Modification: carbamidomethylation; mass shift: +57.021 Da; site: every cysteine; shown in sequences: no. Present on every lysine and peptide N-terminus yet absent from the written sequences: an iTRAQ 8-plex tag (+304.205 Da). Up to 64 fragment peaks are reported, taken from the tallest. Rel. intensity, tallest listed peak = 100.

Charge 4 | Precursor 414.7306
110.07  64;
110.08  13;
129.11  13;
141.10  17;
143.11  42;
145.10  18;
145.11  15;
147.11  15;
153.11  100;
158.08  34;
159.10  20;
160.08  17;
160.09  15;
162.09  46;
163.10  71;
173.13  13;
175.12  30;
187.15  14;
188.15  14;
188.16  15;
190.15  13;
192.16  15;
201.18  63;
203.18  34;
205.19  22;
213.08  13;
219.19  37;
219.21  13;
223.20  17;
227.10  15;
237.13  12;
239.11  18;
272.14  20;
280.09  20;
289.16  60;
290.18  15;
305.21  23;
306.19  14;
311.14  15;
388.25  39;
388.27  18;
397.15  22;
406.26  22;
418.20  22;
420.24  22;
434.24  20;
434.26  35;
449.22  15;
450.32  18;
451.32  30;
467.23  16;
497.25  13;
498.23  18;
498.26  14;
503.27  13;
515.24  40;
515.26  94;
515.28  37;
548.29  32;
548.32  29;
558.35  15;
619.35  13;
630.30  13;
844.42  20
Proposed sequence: TVAVHTLDPENR (99%)
PTMs: only the fixed ones | Chemical formula: C64[13C]7H118N21[15N]O23 | Share of listed intensity explained: 22% | Backbone bonds with an ion: 6 of 11 | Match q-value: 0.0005 | Protein's organism: Felis catus | Observed mass: 1654.893 Da | Residues whose order the peaks leave open: V2-H5, T6-D8
Marked peaks: y4 at 515.26 | immonium H at 110.07 | y2 at 289.16 | y1 at 175.12 | b1 at 406.26 | y3 at 418.20 | y7 at 844.42 | y4-NH3 at 498.23 | b3-H2O at 558.35 | y4-H2O at 497.25

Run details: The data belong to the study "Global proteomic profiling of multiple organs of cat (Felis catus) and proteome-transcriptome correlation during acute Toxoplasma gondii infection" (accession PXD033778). Sample species: Felis catus. Recorded for this sample: time: 7 days post-infection. For digestion, trypsin was used. Source instrument: TripleTOF 5600.